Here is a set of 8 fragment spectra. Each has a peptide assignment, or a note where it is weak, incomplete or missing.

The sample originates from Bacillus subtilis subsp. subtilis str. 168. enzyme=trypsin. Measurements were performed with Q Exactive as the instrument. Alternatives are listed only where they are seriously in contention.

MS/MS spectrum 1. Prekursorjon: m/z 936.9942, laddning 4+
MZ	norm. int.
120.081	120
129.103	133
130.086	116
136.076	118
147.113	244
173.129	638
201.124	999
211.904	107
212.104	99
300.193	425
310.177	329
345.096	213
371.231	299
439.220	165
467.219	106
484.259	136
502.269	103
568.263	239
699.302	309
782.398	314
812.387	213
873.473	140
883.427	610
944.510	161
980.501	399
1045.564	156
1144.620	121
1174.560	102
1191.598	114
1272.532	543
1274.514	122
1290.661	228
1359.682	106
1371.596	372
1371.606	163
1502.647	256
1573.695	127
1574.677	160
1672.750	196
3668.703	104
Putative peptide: LN(-17.03)GGAMRVPTPNVSLVDLVAELNQEVTAEEVNAALK (very weak, 35%)
Peak identities: y1-18 at 129.103, y1-17 at 130.086, y1 at 147.113, int(VSL) at 300.193, b8 at 782.398, y8 at 873.473, y9 at 944.510, b10 at 980.501, y10 at 1045.564, y11 at 1144.620, b12-17 at 1174.560, b12 at 1191.598, b13 at 1290.661, b14-18 at 1359.682

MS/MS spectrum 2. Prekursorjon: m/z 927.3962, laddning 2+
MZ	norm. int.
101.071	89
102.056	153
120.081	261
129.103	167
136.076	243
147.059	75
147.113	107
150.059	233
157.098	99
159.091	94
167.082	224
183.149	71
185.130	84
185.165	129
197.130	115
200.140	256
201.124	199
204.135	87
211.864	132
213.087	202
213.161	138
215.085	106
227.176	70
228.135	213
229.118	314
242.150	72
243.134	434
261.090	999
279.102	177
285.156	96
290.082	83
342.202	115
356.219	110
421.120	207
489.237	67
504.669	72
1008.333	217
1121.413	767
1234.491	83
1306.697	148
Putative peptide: C[+71.0371]DMVDDEELLELVEM (strong, 90%)
Protein's organism: Bacillus subtilis
Peak identities: immonium E at 102.056, a1 at 147.059, y1 at 150.059, y2-18 at 261.090, y2 at 279.102, b2 at 290.082, int(ELV) at 342.202, int(ELL) at 356.219, b3 at 421.120, b8 at 1008.333, b9 at 1121.413, b10 at 1234.491

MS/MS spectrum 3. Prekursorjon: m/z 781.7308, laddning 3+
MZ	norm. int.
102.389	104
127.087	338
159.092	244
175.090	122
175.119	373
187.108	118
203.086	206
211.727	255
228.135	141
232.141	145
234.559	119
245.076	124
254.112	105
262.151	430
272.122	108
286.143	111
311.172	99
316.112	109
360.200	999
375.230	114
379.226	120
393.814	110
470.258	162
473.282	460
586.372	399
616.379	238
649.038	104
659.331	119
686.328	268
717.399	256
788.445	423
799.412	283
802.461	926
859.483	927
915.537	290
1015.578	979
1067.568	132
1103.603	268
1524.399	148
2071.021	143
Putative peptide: AMENM(+15.99)EFSVALSTLWQLISR selected as M+1 (moderate, 80%)
Peak identities: immonium W at 159.092, a2 at 175.090, y1 at 175.119, b2 at 203.086, y2 at 262.151, y3 at 375.230, y5 at 616.379, y6 at 802.461, y7 at 915.537, y9 at 1103.603

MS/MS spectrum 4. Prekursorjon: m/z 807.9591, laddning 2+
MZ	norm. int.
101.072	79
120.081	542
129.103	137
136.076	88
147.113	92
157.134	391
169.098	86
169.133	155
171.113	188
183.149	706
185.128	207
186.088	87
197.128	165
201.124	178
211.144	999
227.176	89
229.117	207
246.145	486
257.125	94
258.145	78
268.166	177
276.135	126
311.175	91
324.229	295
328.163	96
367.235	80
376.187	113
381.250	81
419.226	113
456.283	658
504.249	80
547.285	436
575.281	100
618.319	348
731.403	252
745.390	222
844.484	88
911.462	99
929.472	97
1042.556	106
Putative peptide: DLFQAGLTTIVPIIGG (strong, 90%)
Mods: none
Formula: C75H123N17O22
Share of listed intensity explained: 43%
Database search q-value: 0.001
Protein's organism: Bacillus subtilis
Peak identities: immonium Q at 101.072, immonium F at 120.081, a2 at 201.124, b2 at 229.117, y3 at 246.145, int(QAG) at 257.125, int(PII) at 324.229, b3 at 376.187, int(PIIG) at 381.250, y5 at 456.283, b4 at 504.249, a5 at 547.285, b5 at 575.281, b7 at 745.390, b9-18 at 929.472, b10-18 at 1042.556

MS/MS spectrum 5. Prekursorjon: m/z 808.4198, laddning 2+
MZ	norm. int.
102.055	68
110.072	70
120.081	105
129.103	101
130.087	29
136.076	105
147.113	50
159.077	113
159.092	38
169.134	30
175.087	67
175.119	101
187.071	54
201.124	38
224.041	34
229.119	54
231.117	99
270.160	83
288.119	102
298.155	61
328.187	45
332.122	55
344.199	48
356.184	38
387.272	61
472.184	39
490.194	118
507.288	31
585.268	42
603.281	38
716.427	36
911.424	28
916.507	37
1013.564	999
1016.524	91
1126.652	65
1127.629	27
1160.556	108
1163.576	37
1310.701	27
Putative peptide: TGEW(+15.99)LPAETLDVIR (strong, 90%)
Mods: oxidation on W4
Formula: C72H114N18O24
Share of listed intensity explained: 64%
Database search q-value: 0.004
Protein's organism: Bacillus subtilis
Peak identities: immonium E at 102.055, b2 at 159.077, immonium W at 159.092, y1 at 175.119, int(GE) at 187.071, int(LD-28) at 201.124, int(LD) at 229.119, b3 at 288.119, int(LDV) at 328.187, int(EW(+15.99)) at 332.122, y3 at 387.272, b4-18 at 472.184, b4 at 490.194, y9(2+) at 507.288, b5-18 at 585.268, b5 at 603.281, y6 at 716.427, y8 at 916.507, y9 at 1013.564, y10 at 1126.652, y11-18 at 1310.701

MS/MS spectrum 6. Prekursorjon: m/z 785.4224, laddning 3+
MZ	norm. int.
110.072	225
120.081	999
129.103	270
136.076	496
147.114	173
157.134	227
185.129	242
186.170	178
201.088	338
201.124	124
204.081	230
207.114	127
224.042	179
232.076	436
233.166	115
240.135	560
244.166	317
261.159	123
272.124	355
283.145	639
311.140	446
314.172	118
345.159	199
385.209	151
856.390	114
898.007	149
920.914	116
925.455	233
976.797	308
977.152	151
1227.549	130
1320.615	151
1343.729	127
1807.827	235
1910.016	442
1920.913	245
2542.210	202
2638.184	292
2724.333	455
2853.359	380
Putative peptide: GC[+71.0371]IVDGPLALDNAVSQIAAAQKK selected as M+1 (strong, 90%)
Protein's organism: Bacillus subtilis
Peak identities: y1-18 at 129.103, y1 at 147.114, a2 at 204.081, b2 at 232.076, b3 at 345.159, y18(2+) at 898.007, y13 at 1343.729, y19 at 1910.016

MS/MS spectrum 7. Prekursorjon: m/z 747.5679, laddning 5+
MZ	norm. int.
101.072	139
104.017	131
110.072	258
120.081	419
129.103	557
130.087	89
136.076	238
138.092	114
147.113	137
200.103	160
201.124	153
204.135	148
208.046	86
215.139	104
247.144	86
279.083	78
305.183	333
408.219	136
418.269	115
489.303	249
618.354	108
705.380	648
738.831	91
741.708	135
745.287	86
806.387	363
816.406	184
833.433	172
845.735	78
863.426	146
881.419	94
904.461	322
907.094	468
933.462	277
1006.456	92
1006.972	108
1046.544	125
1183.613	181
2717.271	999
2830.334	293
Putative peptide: KYLGDQIDIHAGGQDLTFPHHEN(+0.98)EIAQSEALTGK (moderate, 75%)
Peak identities: immonium Q at 101.072, immonium H at 110.072, immonium F at 120.081, y1-18 at 129.103, y1-17 at 130.087, immonium Y at 136.076, y1 at 147.113, int(AQ) at 200.103, y4-17(2+) at 201.124, y2 at 204.135, int(LT) at 215.139, y3 at 305.183, y8-18(2+) at 408.219, y4 at 418.269, y5 at 489.303, y6 at 618.354, y7 at 705.380, int(PHHEN(+0.98)E) at 745.287, b15(2+) at 806.387, y8-17 at 816.406, y8 at 833.433, b23(3+) at 863.426, y16(2+) at 881.419, y9 at 904.461, b8 at 933.462, b9 at 1046.544, b10 at 1183.613, b24 at 2717.271, b25 at 2830.334

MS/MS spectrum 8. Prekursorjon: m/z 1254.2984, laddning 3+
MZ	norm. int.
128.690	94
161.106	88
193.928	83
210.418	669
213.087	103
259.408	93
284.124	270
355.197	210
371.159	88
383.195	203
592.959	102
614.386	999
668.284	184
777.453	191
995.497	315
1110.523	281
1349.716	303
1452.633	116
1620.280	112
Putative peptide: HMQN(+0.98)GVTLIDPMNTYISPDAVIGSDTVIYPGTVIK (weak, 55%)
Peak identities: int(DP) at 213.087, int(PDA) at 284.124, int(PGTV) at 355.197, int(SPDA) at 371.159, int(PDAV) at 383.195, y6 at 614.386, b6 at 668.284, y7 at 777.453, b9 at 995.497, b10 at 1110.523, y13 at 1349.716, b13 at 1452.633